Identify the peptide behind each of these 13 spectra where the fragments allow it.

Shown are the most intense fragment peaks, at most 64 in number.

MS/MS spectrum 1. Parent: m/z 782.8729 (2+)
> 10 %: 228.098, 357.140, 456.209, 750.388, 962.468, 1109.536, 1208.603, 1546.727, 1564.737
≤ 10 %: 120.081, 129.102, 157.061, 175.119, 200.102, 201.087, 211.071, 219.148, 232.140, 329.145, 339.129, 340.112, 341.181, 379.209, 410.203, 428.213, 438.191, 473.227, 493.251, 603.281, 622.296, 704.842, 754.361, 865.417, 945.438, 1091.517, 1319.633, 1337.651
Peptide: (+27.99)-QAEVFPDKENFGR
Assignment confidence: 0.85
Next best: none in contention
Modified residues: formylation on the N-terminus
Marked peaks:
175.119 → y1+
232.140 → y2+
379.209 → y3+
493.251 → y4+
622.296 → y5+
750.388 → y6+
865.417 → y7+
962.468 → y8+
1109.536 → y9+
1208.603 → y10+
1337.651 → y11+
704.842 → y12++
157.061 → b1+
228.098 → b2+
357.140 → b3+
456.209 → b4+
603.281 → b5+
945.438 → y8-NH3+
473.227 → y8-NH3++
1091.517 → y9-H2O+
1319.633 → y11-H2O+
211.071 → b2-NH3+
339.129 → b3-H2O+
340.112 → b3-NH3+
200.102 → a2+
329.145 → a3+
428.213 → a4+
1564.737 → prec+
201.087 → internal AE
341.181 → internal PDK
120.081 → imm F

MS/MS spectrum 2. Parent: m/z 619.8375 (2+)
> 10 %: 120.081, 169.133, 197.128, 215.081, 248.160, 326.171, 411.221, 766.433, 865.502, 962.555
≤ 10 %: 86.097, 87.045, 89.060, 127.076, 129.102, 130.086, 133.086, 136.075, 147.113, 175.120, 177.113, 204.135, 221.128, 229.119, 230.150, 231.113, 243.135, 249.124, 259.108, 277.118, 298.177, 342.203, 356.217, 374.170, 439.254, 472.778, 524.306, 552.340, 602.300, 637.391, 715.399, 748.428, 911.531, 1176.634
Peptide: (+27.99)-TFPVEILYTK
Assignment confidence: 0.75
Next best: T(+27.99)FPVEILYTK - 0.10
The peaks do not settle the modification site.
Marked peaks for the leading candidate:
147.113 → y1+
248.160 → y2+
411.221 → y3+
524.306 → y4+
637.391 → y5+
766.433 → y6+
865.502 → y7+
962.555 → y8+
277.118 → b2+
374.170 → b3+
129.102 → y1-H2O+
130.086 → y1-NH3+
230.150 → y2-H2O+
748.428 → y6-H2O+
472.778 → y8-H2O++
259.108 → b2-H2O+
249.124 → a2+
169.133 → internal PV-CO
197.128 → internal PV
229.119 → internal VE
243.135 → internal EI
326.171 → internal PVE
342.203 → internal VEI
356.217 → internal EIL
439.254 → internal PVEI
552.340 → internal PVEIL
715.399 → internal PVEILY
86.097 → imm L/I
120.081 → imm F
136.075 → imm Y

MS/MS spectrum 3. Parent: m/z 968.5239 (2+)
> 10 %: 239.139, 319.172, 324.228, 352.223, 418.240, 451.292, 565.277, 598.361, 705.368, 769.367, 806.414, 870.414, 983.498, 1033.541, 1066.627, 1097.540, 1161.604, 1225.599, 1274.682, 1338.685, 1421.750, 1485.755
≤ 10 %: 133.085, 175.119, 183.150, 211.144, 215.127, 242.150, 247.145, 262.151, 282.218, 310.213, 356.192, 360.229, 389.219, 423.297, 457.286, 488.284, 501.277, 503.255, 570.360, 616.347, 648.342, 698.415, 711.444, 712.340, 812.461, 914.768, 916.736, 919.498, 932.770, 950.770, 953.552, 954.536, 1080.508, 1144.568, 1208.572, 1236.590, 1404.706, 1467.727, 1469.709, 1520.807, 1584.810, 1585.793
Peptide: (+27.99)-IPLVFLQNITGFM(+15.99)VGSR
Assignment confidence: 0.90
Next best: none in contention
Modified residues: formylation on the N-terminus and oxidation on M13
Marked peaks:
175.119 → y1+
262.151 → y2+
319.172 → y3+
418.240 → y4+
565.277 → y5+
712.340 → y6+
769.367 → y7+
870.414 → y8+
983.498 → y9+
1097.540 → y10+
1225.599 → y11+
1338.685 → y12+
1485.755 → y13+
1584.810 → y14+
239.139 → b2+
352.223 → b3+
451.292 → b4+
598.361 → b5+
711.444 → b6+
953.552 → b8+
1066.627 → b9+
501.277 → y5-CH4SO+
648.342 → y6-CH4SO+
705.368 → y7-CH4SO+
806.414 → y8-CH4SO+
919.498 → y9-CH4SO+
1033.541 → y10-CH4SO+
1080.508 → y10-NH3+
1161.604 → y11-CH4SO+
1208.572 → y11-NH3+
1274.682 → y12-CH4SO+
1421.750 → y13-CH4SO+
211.144 → a2+
324.228 → a3+
423.297 → a4+
242.150 → internal LQ
247.145 → internal VF
310.213 → internal PLV
356.192 → internal LQN
360.229 → internal LVF
389.219 → internal FLQ
488.284 → internal VFLQ

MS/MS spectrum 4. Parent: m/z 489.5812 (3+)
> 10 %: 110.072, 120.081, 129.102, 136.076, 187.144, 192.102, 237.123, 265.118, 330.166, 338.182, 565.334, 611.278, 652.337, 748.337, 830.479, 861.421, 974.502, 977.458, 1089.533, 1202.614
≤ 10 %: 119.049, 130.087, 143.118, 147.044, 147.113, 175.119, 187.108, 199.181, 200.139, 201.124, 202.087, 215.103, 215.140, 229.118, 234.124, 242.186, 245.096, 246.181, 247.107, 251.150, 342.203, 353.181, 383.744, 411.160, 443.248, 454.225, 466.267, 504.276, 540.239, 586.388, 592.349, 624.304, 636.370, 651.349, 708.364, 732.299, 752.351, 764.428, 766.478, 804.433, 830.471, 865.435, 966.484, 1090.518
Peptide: YTIDLLHASDYR
Assignment confidence: 0.99
Next best: none in contention
Modified residues: none
Marked peaks:
175.119 → y1+
338.182 → y2+
540.239 → y4+
611.278 → y5+
748.337 → y6+
861.421 → y7+
974.502 → y8+
1089.533 → y9+
1202.614 → y10+
652.337 → y11++
265.118 → b2+
247.107 → b2-H2O+
237.123 → a2+
187.144 → internal TI-CO
201.124 → internal ID-CO
215.140 → internal TI
229.118 → internal ID
251.150 → internal LH
330.166 → internal TID
342.203 → internal IDL
411.160 → internal HASD
443.248 → internal TIDL
110.072 → imm H
136.076 → imm Y

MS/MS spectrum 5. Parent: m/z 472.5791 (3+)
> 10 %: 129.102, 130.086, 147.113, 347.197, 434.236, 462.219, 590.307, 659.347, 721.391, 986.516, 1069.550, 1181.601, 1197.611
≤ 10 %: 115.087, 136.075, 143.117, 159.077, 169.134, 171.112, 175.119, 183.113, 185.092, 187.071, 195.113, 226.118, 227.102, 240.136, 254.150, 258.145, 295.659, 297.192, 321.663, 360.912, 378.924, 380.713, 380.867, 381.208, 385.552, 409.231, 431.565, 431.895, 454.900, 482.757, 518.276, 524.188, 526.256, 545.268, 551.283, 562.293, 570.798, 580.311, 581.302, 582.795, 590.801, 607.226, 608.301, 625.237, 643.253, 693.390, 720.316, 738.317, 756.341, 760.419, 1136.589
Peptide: (+57.02)-LGAMPEGLKDAEK
Assignment confidence: 0.45
Next best: LGAM(+57.02)PEGLKDAEK - 0.25
The peaks do not settle the modification site.
Marked peaks for the leading candidate:
147.113 → y1+
347.197 → y3+
462.219 → y4+
590.307 → y5+
295.659 → y5++
760.419 → y7+
380.713 → y7++
986.516 → y9+
171.112 → b1+
1069.550 → b10+
570.798 → b11++
129.102 → y1-H2O+
130.086 → y1-NH3+
258.145 → y2-H2O+
526.256 → b10-H2O++
143.117 → a1+

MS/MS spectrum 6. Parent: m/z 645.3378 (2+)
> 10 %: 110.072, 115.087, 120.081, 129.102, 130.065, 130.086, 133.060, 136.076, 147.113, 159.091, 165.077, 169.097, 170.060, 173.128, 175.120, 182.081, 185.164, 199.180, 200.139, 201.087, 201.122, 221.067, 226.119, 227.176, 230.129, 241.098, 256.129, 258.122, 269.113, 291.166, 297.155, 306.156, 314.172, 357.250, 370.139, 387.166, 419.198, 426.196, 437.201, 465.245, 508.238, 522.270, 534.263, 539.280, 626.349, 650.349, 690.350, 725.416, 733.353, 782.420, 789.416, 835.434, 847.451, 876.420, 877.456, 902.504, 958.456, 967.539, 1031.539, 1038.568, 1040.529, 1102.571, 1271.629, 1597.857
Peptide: WAELVGEM(+15.99)PLK via the M+1 peak
Assignment confidence: 0.85
Next best: WAELVADM(+15.99)PLK via the M+1 peak - 0.15
The fragments do not clearly separate these candidates.
Modified residues: oxidation on M8
Taxon: Arabidopsis thaliana
Marked peaks for the leading candidate:
147.113 → y1+
357.250 → y3+
690.350 → y6+
789.416 → y7+
902.504 → y8+
1031.539 → y9+
1102.571 → y10+
258.122 → b2+
387.166 → b3+
129.102 → y1-H2O+
130.086 → y1-NH3+
626.349 → y6-CH4SO+
725.416 → y7-CH4SO+
967.539 → y9-CH4SO+
230.129 → a2+
314.172 → internal AEL
159.091 → imm W

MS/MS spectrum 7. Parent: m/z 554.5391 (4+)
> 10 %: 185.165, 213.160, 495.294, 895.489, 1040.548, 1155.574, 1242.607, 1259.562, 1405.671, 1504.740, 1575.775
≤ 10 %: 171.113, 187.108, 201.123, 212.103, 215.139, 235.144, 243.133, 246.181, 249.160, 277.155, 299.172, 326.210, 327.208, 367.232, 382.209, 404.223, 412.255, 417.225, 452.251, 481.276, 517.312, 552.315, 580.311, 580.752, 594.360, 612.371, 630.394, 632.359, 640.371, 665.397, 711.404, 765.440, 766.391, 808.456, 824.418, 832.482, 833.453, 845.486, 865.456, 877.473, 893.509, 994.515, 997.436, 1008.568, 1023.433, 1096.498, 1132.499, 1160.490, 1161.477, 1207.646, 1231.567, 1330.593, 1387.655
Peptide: no confident match

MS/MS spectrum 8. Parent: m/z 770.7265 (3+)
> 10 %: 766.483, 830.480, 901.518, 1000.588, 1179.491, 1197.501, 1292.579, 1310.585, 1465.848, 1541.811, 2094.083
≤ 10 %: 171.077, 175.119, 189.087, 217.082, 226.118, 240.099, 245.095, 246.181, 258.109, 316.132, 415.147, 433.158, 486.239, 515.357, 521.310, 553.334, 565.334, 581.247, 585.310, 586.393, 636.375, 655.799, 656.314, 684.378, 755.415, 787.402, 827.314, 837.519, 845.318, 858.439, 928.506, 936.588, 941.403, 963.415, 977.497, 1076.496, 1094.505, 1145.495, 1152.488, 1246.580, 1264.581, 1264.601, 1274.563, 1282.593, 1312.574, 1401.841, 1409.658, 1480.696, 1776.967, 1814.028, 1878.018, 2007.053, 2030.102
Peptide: TSS(+27.99)ETSSHPPGTIVAPM(+15.99)AGLVVK
Assignment confidence: 0.60
Next best: TS(+27.99)SETSSHPPGTIVAPM(+15.99)AGLVVK - 0.10; T(+27.99)SSETSSHPPGTIVAPM(+15.99)AGLVVK - 0.05
The peaks do not settle the modification site.
Marked peaks for the leading candidate:
246.181 → y2+
515.357 → y5+
586.393 → y6+
830.480 → y8+
901.518 → y9+
1000.588 → y10+
636.375 → y13++
1465.848 → y15+
1776.967 → y18+
1878.018 → y19+
2007.053 → y20+
189.087 → b2+
433.158 → b4+
1197.501 → b12+
1310.585 → b13+
655.799 → b13++
1409.658 → b14+
1480.696 → b15+
766.483 → y8-CH4SO+
837.519 → y9-CH4SO+
936.588 → y10-CH4SO+
1401.841 → y15-CH4SO+
1814.028 → y19-CH4SO+
171.077 → b2-H2O+
415.147 → b4-H2O+
827.314 → b8-H2O+
1179.491 → b12-H2O+
1292.579 → b13-H2O+
1282.593 → a13+
245.095 → internal PM(+15.99)
316.132 → internal APM(+15.99)
486.239 → internal PM(+15.99)AGL
565.334 → internal PPGTIV
585.310 → internal PM(+15.99)AGLV

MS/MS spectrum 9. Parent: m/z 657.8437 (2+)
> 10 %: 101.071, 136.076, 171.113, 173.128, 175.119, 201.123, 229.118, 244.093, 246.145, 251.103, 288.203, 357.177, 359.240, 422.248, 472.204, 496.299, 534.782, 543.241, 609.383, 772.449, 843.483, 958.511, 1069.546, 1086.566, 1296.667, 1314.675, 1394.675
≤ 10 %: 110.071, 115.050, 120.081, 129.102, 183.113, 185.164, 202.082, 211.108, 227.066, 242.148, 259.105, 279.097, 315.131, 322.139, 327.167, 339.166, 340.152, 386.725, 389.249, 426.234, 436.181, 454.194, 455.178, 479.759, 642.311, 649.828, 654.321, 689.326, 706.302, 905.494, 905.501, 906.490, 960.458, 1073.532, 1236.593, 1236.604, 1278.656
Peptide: S(+27.99)IQDAYIHAIR
Assignment confidence: 0.50
Next best: (+27.99)-SIQDAYIHAIR - 0.35
The peaks do not settle the modification site.
Marked peaks for the leading candidate:
175.119 → y1+
288.203 → y2+
359.240 → y3+
496.299 → y4+
609.383 → y5+
772.449 → y6+
386.725 → y6++
843.483 → y7+
422.248 → y7++
958.511 → y8+
479.759 → y8++
1086.566 → y9+
229.118 → b2+
357.177 → b3+
472.204 → b4+
543.241 → b5+
706.302 → b6+
1069.546 → y9-NH3+
534.782 → y9-H2O++
211.108 → b2-H2O+
339.166 → b3-H2O+
340.152 → b3-NH3+
454.194 → b4-H2O+
455.178 → b4-NH3+
201.123 → a2+
1314.675 → prec+
242.148 → internal IQ
244.093 → internal QD
315.131 → internal QDA
101.071 → imm Q
110.071 → imm H
136.076 → imm Y

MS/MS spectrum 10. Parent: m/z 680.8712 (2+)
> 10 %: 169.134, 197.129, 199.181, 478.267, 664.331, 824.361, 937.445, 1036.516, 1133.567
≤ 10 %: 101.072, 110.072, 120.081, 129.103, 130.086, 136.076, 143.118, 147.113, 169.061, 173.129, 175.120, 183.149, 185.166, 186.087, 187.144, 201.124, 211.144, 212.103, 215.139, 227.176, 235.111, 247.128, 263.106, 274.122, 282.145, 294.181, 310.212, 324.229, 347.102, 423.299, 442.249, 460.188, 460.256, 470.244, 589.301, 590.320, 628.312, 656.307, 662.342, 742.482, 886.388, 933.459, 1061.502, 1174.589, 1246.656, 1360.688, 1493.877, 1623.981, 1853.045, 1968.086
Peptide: LLPVIC(+57.02)GEPSFK via the M+1 peak
Assignment confidence: 0.99
Next best: none in contention
Modified residues: carbamidomethylation on C6
Marked peaks:
147.113 → y1+
294.181 → y2+
478.267 → y4+
664.331 → y6+
824.361 → y7+
937.445 → y8+
1036.516 → y9+
1133.567 → y10+
1246.656 → y11+
227.176 → b2+
324.229 → b3+
423.299 → b4+
129.103 → y1-H2O+
130.086 → y1-NH3+
460.256 → y4-H2O+
589.301 → y5-H2O+
199.181 → a2+
169.134 → internal PV-CO
183.149 → internal LP-CO
197.129 → internal PV
211.144 → internal LP
274.122 → internal IC(+57.02)
310.212 → internal LPV
347.102 → internal C(+57.02)GE
460.188 → internal IC(+57.02)GE
470.244 → internal PVIC(+57.02)
656.307 → internal PVIC(+57.02)GE
120.081 → imm F

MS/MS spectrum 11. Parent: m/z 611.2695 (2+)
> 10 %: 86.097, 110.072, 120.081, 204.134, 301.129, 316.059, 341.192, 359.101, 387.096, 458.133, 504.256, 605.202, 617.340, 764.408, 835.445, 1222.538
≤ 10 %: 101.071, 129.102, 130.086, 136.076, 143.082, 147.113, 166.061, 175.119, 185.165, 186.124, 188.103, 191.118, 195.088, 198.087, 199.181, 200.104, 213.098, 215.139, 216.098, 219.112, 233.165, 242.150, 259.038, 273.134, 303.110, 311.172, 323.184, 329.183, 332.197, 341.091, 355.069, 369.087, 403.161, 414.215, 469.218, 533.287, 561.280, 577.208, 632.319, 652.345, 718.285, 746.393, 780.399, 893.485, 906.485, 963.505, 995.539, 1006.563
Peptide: C(+39.99)DGAAFLYHGK
Assignment confidence: 0.75
Next best: none in contention
Marked peaks:
147.113 → y1+
204.134 → y2+
341.192 → y3+
504.256 → y4+
617.340 → y5+
764.408 → y6+
835.445 → y7+
906.485 → y8+
963.505 → y9+
259.038 → b2+
316.059 → b3+
387.096 → b4+
458.133 → b5+
605.202 → b6+
718.285 → b7+
129.102 → y1-H2O+
130.086 → y1-NH3+
186.124 → y2-H2O+
323.184 → y3-H2O+
369.087 → b4-H2O+
359.101 → a4+
577.208 → a6+
143.082 → internal AA
191.118 → internal AF-CO
195.088 → internal HG
200.104 → internal GAA
219.112 → internal AF
273.134 → internal YH-CO
301.129 → internal YH
332.197 → internal AFL
414.215 → internal LYH
561.280 → internal FLYH
86.097 → imm L/I
110.072 → imm H
120.081 → imm F
136.076 → imm Y

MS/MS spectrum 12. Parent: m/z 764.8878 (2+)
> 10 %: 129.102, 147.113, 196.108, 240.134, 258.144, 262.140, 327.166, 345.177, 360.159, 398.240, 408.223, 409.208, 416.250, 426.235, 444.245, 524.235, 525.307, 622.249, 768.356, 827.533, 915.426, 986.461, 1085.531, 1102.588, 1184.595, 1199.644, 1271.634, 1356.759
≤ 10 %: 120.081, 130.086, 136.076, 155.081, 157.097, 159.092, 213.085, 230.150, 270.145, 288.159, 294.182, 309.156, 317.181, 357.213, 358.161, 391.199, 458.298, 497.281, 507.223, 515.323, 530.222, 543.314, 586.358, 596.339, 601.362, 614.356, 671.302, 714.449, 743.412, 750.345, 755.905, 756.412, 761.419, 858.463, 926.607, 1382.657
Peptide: (+27.99)-KTSVVAFPFDFDK
Assignment confidence: 0.75
Next best: K(+27.99)TSVVAFPFDFDK - 0.10
The peaks do not settle the modification site.
Marked peaks for the leading candidate:
147.113 → y1+
262.140 → y2+
409.208 → y3+
524.235 → y4+
671.302 → y5+
768.356 → y6+
915.426 → y7+
986.461 → y8+
1085.531 → y9+
1184.595 → y10+
1271.634 → y11+
157.097 → b1+
258.144 → b2+
345.177 → b3+
444.245 → b4+
543.314 → b5+
614.356 → b6+
761.419 → b7+
1382.657 → b12+
130.086 → y1-NH3+
391.199 → y3-H2O+
750.345 → y6-H2O+
240.134 → b2-H2O+
327.166 → b3-H2O+
426.235 → b4-H2O+
525.307 → b5-H2O+
596.339 → b6-H2O+
743.412 → b7-H2O+
129.102 → a1+
230.150 → a2+
317.181 → a3+
416.250 → a4+
586.358 → a6+
357.213 → internal SVVA
507.223 → internal FPFD
622.249 → internal PFDFD
120.081 → imm F

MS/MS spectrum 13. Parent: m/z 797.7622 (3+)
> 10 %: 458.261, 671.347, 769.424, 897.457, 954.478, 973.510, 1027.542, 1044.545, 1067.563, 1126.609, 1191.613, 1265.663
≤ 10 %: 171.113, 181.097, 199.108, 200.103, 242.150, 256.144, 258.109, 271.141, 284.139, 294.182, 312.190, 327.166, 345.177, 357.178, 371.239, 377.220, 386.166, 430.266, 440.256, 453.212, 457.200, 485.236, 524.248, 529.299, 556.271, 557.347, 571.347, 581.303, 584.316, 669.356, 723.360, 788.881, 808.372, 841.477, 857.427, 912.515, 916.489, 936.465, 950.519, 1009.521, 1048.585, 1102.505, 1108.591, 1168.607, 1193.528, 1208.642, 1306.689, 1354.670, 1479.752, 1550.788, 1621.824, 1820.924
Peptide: IGSSLIAQAADVPTLPWSGSH(+57.02)VK
Assignment confidence: 0.70
Next best: none in contention
Marked peaks:
584.316 → y5+
671.347 → y6+
857.427 → y7+
954.478 → y8+
1067.563 → y9+
1168.607 → y10+
1265.663 → y11+
1479.752 → y13+
1550.788 → y14+
1621.824 → y15+
1820.924 → y17+
171.113 → b2+
345.177 → b4+
458.261 → b5+
571.347 → b6+
841.477 → b9+
912.515 → b10+
1027.542 → b11+
1126.609 → b12+
936.465 → y8-H2O+
327.166 → b4-H2O+
1108.591 → b12-H2O+
1306.689 → b14-H2O+
430.266 → a5+
181.097 → internal PT-H2O
199.108 → internal PT
200.103 → internal AQ
256.144 → internal PW-CO
258.109 → internal AAD
271.141 → internal AQA
284.139 → internal PW
294.182 → internal PTL-H2O
312.190 → internal PTL
357.178 → internal AADV
386.166 → internal QAAD

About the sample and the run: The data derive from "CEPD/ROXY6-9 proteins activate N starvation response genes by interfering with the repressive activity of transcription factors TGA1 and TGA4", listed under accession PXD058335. Species sampled: Arabidopsis thaliana. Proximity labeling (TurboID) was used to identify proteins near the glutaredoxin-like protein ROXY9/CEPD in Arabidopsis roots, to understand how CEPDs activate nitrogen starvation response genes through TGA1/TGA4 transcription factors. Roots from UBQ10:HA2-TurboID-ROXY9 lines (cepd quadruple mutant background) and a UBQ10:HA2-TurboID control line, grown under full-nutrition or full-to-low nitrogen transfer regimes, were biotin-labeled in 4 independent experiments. For digestion, trypsin was used. Data were collected on Q Exactive HF. Note that fragments of known charge are reported as if singly charged.